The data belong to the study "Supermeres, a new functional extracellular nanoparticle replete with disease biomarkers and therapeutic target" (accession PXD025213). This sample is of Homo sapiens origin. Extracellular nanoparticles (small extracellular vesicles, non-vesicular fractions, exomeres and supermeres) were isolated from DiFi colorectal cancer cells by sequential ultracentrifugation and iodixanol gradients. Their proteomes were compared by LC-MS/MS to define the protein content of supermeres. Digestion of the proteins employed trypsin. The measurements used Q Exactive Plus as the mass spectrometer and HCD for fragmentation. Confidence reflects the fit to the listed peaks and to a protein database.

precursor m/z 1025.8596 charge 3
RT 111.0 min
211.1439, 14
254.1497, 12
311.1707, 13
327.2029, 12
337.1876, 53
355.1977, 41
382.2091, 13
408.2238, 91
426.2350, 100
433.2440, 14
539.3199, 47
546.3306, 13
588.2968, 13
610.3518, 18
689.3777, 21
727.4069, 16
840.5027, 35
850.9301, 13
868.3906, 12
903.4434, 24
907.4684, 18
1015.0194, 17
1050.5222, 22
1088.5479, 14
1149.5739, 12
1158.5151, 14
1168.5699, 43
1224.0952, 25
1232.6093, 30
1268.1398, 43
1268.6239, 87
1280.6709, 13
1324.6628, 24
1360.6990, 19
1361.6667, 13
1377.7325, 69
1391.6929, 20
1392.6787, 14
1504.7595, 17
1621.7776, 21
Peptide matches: no confident match
Measured neutral mass: 3074.557 Da